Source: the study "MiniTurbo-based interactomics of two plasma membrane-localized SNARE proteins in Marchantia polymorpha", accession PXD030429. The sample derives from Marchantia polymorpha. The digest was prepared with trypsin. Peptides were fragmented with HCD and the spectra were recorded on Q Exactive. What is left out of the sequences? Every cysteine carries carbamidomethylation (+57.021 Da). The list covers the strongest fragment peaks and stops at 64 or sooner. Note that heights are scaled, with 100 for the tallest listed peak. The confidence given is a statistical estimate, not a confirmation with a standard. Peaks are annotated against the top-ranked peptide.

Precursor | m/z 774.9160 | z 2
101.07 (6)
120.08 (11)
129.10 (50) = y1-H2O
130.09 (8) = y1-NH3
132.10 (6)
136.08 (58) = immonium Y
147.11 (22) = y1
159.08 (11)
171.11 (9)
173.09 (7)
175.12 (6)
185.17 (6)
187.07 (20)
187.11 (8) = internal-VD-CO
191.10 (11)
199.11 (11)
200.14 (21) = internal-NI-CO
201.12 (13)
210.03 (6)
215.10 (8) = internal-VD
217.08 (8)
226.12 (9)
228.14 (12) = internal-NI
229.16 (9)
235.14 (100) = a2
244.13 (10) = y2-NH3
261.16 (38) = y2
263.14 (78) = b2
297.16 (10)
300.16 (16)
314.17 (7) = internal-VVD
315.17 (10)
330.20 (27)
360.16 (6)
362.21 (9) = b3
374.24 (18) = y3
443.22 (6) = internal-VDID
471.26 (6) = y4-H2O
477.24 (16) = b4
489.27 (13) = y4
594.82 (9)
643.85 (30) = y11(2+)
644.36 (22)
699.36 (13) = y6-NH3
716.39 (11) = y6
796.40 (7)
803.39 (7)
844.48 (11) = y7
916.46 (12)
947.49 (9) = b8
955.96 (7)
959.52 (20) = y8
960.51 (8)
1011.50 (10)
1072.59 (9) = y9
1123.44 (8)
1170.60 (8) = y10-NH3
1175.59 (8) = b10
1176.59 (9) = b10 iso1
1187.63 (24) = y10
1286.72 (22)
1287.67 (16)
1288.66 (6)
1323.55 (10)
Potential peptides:
#1 YVVDIDKNIDINK	very strong
Chemical formula: C69H113N17O23 | Intensity explained: 64% | Backbone bonds with an ion: 11 of 12 | Residues the ladder does not order: Y1-V2